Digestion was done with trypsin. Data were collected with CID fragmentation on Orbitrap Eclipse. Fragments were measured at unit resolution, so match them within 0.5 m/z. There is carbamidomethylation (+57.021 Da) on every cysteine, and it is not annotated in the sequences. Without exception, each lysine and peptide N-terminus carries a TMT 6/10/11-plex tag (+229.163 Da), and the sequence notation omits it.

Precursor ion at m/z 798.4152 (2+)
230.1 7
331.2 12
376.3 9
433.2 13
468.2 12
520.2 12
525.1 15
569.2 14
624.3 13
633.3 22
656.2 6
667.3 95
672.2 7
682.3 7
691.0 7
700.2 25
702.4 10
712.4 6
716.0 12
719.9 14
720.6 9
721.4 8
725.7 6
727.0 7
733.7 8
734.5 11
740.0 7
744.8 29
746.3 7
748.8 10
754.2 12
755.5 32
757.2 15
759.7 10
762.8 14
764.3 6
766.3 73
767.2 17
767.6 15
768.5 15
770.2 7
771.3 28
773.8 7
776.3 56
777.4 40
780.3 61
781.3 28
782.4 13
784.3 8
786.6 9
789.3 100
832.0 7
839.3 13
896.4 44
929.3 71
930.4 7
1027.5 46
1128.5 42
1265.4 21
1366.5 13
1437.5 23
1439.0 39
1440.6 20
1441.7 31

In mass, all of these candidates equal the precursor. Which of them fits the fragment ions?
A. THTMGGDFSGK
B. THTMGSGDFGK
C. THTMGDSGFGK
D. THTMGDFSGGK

Choice A, THTMGGDFSGK. Totals of matched b and y ions: 17 for A, 13 for B, 13 for C and 13 for D.

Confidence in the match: 0.99
Matched peaks:
  331.2 b(1)
  376.3 y(1)
  433.2 y(2)
  468.2 b(2)
  520.2 y(3)
  569.2 b(3)
  624.3 y(10)-H2O^2+
  633.3 y(10)^2+
  667.3 y(4)
  672.2 a(4)
  682.3 b(4)-H2O
  700.2 b(4)
  757.2 b(5)
  764.3 y(5)-H2O
  782.4 y(5)
  789.3 parent-H2O^2+
  839.3 y(6)
  896.4 y(7)
  929.3 b(7)
  930.4 b(7) isotope
  1027.5 y(8)
  1128.5 y(9)
  1265.4 y(10)